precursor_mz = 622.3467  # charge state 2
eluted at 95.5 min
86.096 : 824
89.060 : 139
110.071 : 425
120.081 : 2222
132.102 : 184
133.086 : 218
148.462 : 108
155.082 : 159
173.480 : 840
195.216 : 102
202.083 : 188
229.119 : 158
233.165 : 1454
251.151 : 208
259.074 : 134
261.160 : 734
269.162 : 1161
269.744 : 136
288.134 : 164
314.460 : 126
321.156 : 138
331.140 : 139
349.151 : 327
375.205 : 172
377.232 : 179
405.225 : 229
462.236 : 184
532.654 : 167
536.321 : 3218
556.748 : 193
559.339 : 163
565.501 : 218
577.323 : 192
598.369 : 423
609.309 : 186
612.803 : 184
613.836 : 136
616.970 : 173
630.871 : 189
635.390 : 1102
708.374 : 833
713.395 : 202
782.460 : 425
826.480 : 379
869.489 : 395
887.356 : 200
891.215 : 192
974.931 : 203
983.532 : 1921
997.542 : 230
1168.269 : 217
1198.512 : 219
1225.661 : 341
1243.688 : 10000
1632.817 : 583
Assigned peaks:
m/z 86.10: imm(L/I)
m/z 110.07: imm(H)
m/z 120.08: imm(F)
m/z 132.10: y1+
m/z 155.08: internal-PG
m/z 202.08: internal-NS
m/z 233.17: a2+
m/z 251.15: y2-H2O+
m/z 261.16: b2+
m/z 269.16: y2+
m/z 331.14: internal-NSF-H2O
m/z 349.15: internal-NSF
m/z 375.21: b3+
m/z 405.23: internal-PGIH
m/z 462.24: b4+
m/z 536.32: y5+
m/z 609.31: b5+
m/z 613.84: p-NH3++
m/z 635.39: y6+
m/z 708.37: b6+
m/z 782.46: y7+
m/z 869.49: y8+
m/z 983.53: y9+
m/z 1243.69: p+
Sequences that fit:
1. FLNSFVPGIHL (99%)
Modified residues: none | Formula: C61H90N14O14 | Theoretical neutral mass: 1242.6761 Da | Explained intensity: 79% | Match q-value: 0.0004 | Protein's organism: Homo sapiens | Precursor neutral mass: 1242.679 Da | Order taken from the database: F1-L2, P7-I9

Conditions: The sample originates from Homo sapiens. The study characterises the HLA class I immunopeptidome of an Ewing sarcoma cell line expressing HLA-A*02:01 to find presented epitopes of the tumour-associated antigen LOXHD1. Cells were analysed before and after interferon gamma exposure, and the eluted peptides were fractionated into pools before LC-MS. Experimental condition: run type: fraction series; strain: SK-N-MC expressing HLA-A*02:01; material: cells; health: Ewing sarcoma; treatment: untreated; extract: HLA class I peptides (bb7.2 immunoprecipitation); fraction: 2. Digestion enzyme: none used. The experiment used Orbitrap Fusion as its mass spectrometer.